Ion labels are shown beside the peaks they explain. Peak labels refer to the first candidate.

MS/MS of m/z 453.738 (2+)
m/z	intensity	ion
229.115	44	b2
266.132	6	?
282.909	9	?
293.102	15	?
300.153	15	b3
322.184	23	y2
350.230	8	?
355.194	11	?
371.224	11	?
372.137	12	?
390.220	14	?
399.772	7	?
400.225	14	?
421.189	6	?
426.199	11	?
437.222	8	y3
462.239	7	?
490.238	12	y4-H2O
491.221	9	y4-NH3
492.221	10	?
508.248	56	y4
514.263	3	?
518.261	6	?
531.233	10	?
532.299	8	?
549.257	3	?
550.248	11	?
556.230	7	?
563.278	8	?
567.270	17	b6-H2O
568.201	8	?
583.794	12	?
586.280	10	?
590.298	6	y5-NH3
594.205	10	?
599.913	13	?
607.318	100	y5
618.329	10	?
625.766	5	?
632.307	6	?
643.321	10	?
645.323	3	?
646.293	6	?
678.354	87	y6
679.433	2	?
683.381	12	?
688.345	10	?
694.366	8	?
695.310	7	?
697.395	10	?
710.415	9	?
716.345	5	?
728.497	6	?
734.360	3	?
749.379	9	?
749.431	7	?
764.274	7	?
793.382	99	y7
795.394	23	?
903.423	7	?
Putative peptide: IDAVADFR [very strong, 99%]
Elemental formula: C40H63N11O13 | Monoisotopic mass: 905.4607 Da | Explained intensity: 53% | Bonds covered: 6 of 7 | Observed mass: 905.461 Da | Cleavage: one end was not made by the enzyme

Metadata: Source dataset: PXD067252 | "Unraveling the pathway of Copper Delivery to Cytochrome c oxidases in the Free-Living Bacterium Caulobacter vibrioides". Organism: Caulobacter vibrioides NA1000. Protein digestion was performed with trypsin. What were the spectra measured on? timsTOF Pro.